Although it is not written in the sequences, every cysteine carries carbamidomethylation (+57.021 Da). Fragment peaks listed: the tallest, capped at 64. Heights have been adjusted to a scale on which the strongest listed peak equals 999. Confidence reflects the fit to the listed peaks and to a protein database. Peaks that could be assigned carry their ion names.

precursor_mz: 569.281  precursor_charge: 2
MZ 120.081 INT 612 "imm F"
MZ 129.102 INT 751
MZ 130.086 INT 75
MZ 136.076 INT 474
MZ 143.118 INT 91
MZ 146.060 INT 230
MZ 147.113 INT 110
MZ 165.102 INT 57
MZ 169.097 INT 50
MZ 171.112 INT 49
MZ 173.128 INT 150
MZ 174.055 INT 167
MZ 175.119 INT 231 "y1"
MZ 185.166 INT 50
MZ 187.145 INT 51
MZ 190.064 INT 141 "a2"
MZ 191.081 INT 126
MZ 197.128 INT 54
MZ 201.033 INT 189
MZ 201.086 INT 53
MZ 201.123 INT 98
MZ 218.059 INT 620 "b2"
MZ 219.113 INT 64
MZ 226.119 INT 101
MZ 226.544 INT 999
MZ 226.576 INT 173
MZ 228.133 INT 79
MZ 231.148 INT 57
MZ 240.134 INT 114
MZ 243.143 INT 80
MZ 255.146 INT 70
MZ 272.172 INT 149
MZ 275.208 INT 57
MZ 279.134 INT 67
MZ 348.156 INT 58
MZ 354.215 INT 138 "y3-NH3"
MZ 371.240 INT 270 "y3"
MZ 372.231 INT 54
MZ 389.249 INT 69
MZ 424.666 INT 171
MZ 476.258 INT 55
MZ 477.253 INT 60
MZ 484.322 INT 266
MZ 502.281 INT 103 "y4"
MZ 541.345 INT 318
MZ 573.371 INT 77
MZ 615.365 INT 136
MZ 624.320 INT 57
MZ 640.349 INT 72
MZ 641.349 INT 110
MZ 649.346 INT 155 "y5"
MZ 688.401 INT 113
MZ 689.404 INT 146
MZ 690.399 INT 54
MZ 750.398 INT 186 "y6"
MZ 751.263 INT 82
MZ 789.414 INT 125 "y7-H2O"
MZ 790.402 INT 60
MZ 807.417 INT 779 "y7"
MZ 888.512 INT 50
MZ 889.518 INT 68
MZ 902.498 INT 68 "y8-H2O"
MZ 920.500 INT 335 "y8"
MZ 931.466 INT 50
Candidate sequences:
1. GCIGTFMPVR (high)
Explained intensity: 35%
Cleavages seen: 7 of 9
From protein: AMMECR1 domain-containing protein (Ferpe_1949, H9UEQ5)
Protein positions: 55-64
Taxon: Fervidobacterium pennivorans
Neutral mass: 1136.547 Da
Stretches of unproven order: G1-C2, P8-V9

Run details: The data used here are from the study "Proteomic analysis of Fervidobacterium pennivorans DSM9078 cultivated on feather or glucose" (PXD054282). Source organism: Fervidobacterium pennivorans DSM 9078. Sample conditions: strain: DSM 9078; genome: CP003260. The protein sample was treated with trypsin for digestion. The peptides were measured on Orbitrap Exploris 480.